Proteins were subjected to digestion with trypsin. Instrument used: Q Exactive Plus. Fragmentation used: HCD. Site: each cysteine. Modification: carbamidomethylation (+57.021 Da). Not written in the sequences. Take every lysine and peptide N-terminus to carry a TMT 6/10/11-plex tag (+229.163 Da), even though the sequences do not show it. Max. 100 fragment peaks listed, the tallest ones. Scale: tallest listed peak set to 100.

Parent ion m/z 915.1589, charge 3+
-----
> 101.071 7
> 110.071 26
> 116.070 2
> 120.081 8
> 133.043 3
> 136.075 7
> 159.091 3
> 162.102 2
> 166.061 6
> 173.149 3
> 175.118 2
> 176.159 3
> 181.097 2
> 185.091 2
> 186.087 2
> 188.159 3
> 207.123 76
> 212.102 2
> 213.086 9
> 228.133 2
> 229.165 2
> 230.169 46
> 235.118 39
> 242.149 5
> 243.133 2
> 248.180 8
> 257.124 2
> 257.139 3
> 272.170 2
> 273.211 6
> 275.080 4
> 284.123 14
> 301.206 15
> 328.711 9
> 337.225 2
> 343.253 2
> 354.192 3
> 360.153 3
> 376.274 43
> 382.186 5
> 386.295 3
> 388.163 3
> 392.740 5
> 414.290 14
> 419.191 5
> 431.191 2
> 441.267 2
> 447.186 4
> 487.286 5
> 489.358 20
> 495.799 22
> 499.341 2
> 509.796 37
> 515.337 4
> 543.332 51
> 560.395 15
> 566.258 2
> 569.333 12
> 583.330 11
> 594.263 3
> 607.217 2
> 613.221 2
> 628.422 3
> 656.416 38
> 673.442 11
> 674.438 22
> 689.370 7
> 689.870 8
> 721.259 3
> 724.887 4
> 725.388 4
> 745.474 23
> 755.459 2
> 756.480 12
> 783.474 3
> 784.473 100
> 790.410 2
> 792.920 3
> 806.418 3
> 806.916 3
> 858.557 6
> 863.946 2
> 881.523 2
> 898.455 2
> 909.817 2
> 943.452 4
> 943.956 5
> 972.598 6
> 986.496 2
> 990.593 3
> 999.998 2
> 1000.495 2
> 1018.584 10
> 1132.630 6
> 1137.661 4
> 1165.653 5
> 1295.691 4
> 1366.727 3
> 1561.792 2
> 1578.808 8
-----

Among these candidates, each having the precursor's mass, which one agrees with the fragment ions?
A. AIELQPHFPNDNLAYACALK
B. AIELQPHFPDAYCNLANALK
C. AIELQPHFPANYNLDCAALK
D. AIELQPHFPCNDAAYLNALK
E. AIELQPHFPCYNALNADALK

Candidate B.

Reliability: secure
Peak assignments: 784.473: b(5), 207.123: internal-PH-CO, 543.332: b(3), 230.169: whole tag, 376.274: y(1), 235.118: internal-PH, 656.416: b(4), 509.796: b(7)²⁺, 110.071: imm. H, 745.474: y(5), 674.438: y(4), 489.358: y(2), 560.395: y(3), 301.206: b(1), 414.290: b(2), 284.123: internal-PDA, 756.480: a(5), 583.330: b(8)²⁺, 1018.584: b(7), 213.086: internal-PD, 120.081: imm. F, 1578.808: y(12), 689.870: b(10)²⁺ iso1, 101.071: imm. Q, 689.370: b(10)²⁺, 136.075: imm. Y, 858.557: y(6), 972.598: y(7), 273.211: a(1), 1132.630: y(8), 382.186: internal-PHF, 943.956: b(14)²⁺ iso1, 242.149: internal-LQ, 1165.653: b(8), 515.337: a(3), 275.080: internal-CN, 447.186: internal-PDAY, 1137.661: a(8), 725.388: b(11)²⁺ iso1, 943.452: b(14)²⁺, 724.887: b(11)²⁺, 1295.691: y(9), 386.295: a(2), 388.163: internal-CNL, 990.593: a(7), 1366.727: y(10), 806.916: b(12)²⁺ iso1, 360.153: internal-FPD, 594.263: internal-PHFPD, 628.422: a(4), 133.043: imm. C(cam), 721.259: internal-PDAYCN, 806.418: b(12)²⁺, 1000.495: b(15)²⁺ iso1, 186.087: internal-AN, 228.133: internal-NL, 607.217: internal-PDAYC, 185.091: internal-PD-CO, 881.523: b(6), 431.191: internal-FPDA, 1561.792: y(12)-NH3, 257.124: internal-ANA, 243.133: internal-IE, 999.998: b(15)²⁺